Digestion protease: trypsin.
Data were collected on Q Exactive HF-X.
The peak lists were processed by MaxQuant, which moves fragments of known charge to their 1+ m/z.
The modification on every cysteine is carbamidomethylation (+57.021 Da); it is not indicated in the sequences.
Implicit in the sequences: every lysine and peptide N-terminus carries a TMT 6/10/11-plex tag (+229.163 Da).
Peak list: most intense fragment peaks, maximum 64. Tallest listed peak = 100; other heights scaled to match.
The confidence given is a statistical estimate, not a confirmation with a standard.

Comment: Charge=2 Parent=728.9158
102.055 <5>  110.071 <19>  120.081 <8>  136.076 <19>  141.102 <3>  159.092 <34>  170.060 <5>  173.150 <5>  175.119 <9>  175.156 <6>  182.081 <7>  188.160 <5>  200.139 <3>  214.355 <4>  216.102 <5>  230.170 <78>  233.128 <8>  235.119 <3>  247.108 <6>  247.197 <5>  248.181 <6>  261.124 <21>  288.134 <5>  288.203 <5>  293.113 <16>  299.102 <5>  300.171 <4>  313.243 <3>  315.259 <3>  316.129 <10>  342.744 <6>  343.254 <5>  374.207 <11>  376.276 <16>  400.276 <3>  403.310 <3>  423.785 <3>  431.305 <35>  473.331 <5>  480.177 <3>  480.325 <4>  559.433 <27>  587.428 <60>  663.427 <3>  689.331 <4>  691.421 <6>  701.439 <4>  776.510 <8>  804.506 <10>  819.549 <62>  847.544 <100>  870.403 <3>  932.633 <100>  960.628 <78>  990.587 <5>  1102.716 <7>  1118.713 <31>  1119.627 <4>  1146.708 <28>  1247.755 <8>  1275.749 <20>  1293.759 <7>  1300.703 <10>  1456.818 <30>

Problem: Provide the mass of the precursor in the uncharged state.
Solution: Result 1455.817 Da; calc: (m/z − 1.00728) × 2.

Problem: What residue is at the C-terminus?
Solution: The residue is tyrosine (Y).

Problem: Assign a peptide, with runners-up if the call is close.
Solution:
1) KPYIWEY (confidence 0.90)

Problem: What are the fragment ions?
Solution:
102.055	immonium E
136.076	immonium Y
159.092	immonium W
182.081	y1
230.170	intact tag
233.128	internal PY-CO
261.124	internal PY
288.134	internal WE-CO
293.113	y2-H2O
300.171	internal IW
316.129	internal WE
374.207	internal PYI
559.433	a1
587.428	b1
689.331	internal PYIWE
819.549	a3
847.544	b3
870.403	y6
932.633	a4
960.628	b4
1118.713	a5
1146.708	b5
1247.755	a6
1275.749	b6
1456.818	parent